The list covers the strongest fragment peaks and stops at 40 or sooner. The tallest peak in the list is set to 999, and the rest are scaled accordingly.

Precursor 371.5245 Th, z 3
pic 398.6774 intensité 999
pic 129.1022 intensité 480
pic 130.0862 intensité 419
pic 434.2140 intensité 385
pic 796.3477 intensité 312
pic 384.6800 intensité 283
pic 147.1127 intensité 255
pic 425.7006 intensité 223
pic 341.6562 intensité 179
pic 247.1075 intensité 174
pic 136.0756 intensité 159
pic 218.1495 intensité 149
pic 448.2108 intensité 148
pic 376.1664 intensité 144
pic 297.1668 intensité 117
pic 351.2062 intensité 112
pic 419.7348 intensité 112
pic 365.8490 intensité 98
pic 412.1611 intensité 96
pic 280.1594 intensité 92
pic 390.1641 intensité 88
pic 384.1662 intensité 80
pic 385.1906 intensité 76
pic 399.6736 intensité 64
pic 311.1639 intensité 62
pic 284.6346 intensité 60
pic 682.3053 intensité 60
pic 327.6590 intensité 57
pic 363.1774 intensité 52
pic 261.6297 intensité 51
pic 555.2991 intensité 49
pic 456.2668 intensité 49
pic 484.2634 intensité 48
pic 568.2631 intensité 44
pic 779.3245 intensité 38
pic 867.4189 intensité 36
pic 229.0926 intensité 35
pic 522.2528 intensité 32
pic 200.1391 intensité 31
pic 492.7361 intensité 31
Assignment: [-18.0106]-EYHRNNVAK (confidence 75%); alternatively something unlisted (confidence 25%)
Peak assignments: 147.1127 (y1), 218.1495 (y2), 351.2062 (y6^2), 419.7348 (y7^2), 280.1594 (y7^3), 412.1611 (b3), 568.2631 (b4), 284.6346 (b4^2), 682.3053 (b5), 341.6562 (b5^2), 796.3477 (b6), 398.6774 (b6^2), 448.2108 (b7^2), 129.1022 (y1-H2O), 130.0862 (y1-NH3), 200.1391 (y2-H2O), 779.3245 (b6-NH3), 390.1641 (b6-NH3^2), 247.1075 (a2), 384.1662 (a3), 365.8490 (p-NH3^3), 229.0926 (internal-NN), 385.1906 (internal-RNN), 484.2634 (internal-RNNV), 522.2528 (internal-HRNN), 136.0756 (imm Y)

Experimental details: The specimen is from Trichoplusia ni. Sample conditions: strain: High Five cells; material: purified recombinant human UBR4/KCMF1/CALM1 complex with copurified insect proteins; extract: HisTrap affinity and size-exclusion purification. Proteins were cut into peptides with trypsin. Fragmentation: HCD; instrument: Orbitrap Exploris 480.